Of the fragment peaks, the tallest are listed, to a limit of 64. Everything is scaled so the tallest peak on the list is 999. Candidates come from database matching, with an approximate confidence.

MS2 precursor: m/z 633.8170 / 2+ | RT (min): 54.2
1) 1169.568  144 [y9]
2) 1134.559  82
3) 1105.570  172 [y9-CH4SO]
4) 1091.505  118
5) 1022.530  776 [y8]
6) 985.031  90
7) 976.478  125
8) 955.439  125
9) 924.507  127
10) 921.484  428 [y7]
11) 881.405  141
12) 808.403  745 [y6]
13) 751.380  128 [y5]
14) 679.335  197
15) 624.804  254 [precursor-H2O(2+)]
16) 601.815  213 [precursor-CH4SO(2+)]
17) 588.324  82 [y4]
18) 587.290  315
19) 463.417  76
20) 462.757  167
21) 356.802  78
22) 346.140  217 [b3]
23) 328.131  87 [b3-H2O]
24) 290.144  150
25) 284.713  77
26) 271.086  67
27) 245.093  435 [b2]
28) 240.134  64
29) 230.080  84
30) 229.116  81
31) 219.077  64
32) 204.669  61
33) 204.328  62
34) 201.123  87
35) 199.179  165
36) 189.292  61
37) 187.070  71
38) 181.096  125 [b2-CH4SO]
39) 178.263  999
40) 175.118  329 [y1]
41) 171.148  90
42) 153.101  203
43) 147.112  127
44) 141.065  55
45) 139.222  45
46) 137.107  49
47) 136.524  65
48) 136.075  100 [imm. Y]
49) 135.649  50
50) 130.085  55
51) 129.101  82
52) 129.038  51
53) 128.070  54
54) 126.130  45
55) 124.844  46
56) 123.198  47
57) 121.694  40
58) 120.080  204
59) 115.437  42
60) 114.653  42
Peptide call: PM(ox)TLGYWNIR [almost certain]
Chemical formula: C58H87N15O15S; Intensity explained: 45%; Bonds covered: 7 of 9; Protein: Glutathione S-transferase (GSTM2, A0A096NEX4); Neutral mass: 1265.619 Da; Order not shown by the fragments: W7-I9

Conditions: The sample was digested using trypsin. Instrument and fragmentation method: Orbitrap Fusion Lumos, HCD.